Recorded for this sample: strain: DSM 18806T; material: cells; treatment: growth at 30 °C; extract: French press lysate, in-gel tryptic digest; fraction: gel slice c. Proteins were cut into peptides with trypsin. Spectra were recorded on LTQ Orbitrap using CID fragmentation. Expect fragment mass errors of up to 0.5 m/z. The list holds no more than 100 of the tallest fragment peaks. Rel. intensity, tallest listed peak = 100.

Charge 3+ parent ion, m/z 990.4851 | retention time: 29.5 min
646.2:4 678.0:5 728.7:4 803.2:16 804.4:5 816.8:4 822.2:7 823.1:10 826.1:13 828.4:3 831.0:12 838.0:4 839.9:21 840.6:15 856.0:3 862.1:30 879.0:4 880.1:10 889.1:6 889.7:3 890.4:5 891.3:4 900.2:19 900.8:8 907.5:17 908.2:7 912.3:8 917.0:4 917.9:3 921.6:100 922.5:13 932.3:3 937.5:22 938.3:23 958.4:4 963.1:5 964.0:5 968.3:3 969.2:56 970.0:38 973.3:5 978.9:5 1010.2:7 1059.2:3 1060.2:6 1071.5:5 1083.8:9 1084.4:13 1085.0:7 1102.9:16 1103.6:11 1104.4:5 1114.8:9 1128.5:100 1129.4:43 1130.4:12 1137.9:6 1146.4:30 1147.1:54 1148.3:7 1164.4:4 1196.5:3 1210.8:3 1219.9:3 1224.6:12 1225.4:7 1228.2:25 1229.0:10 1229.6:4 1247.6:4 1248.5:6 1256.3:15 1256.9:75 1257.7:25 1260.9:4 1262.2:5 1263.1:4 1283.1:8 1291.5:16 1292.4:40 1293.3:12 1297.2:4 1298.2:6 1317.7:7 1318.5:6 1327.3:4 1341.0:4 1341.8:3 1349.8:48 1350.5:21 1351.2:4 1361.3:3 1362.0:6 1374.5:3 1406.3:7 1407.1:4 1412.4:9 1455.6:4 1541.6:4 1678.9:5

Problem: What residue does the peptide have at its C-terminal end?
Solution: Lysine, K.

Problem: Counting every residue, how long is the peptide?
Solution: It has 27 residues.

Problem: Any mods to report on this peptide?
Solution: Yes. Mods: oxidation on M11.

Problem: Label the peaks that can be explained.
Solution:
y7: 803.2
y10: 1128.5
y11: 1291.5
y15^2: 880.1
y19^2: 1102.9
y20^2: 1146.4
y21^2: 1228.2
y22^2: 1256.9
y23^2: 1292.4
y24^2: 1349.8
b15: 1541.6
b16^2: 839.9
b17^2: 921.6
b18^2: 970.0
b20^2: 1084.4
b26^2: 1412.4
b16-18^2: 831.0
y24^3 or y8-18: 900.2
y7 iso1: 804.4
y10 iso1: 1129.4

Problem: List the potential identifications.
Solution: SAIDAGYSSVM[Oxidation]IDKSHYPIDENIAQTK
Chance of being right: 0.99
Also possible: nothing close

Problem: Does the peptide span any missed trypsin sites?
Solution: 1 (after K14).

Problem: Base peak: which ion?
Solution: The peak at m/z 1128.5 is assigned to y10, which represents the last 10 residues (PIDENIAQTK), charge 1+.

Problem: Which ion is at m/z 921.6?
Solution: Ion: b17^2. m/z: 921.6. Corresponds to the first 17 residues (SAIDAGYSSVMIDKSHY), charge 2+.

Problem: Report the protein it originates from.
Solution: Fructose-bisphosphate aldolase (C8U37_11733, A0A2T5IF45), residues 96 to 122.